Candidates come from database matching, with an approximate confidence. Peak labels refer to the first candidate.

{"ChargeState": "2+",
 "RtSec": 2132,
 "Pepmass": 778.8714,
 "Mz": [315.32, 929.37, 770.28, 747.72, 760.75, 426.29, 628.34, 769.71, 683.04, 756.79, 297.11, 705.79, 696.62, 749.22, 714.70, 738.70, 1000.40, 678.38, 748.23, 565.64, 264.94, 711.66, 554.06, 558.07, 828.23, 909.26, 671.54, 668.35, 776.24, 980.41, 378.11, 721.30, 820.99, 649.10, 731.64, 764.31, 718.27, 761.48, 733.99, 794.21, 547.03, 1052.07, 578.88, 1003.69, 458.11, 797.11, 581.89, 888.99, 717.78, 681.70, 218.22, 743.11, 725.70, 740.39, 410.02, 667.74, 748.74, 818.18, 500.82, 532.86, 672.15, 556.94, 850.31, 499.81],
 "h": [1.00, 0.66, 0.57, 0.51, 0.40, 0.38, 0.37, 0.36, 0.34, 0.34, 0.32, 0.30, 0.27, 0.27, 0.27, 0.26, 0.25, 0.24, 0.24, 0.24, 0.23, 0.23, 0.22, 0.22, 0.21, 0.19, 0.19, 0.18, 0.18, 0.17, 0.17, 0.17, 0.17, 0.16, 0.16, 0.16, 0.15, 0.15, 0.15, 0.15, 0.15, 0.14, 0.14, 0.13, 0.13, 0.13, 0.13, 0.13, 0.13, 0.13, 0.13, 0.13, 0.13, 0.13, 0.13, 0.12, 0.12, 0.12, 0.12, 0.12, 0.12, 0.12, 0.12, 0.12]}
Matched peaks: y2 +AK = 218.22, y3 +P = 315.32, y6 +ALE = 628.34, b4 = 426.29, b8 = 929.37, b9 +A = 1000.40, y3-H2O = 297.11, b6-NH3 = 668.35, p-H2O^2 = 770.28
Potential peptides:
  RGPDQMEDALEPAK - 0.99
Precursor mass error: -1.2 ppm
Cleavages seen: 5 of 13

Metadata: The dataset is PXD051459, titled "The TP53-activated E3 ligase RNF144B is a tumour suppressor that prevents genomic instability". The sample is from Mus musculus. Sample details: material: oncogene-expressing (E1A, HRas G12V) mouse embryonic fibroblasts; genotype: Rnf144b knockdown (shRNA); medium: DMEM with 10% FBS. Cleavage enzyme: trypsin. These are HCD spectra acquired on Orbitrap Eclipse. Fragment masses are of low resolution, good to about 0.5 m/z.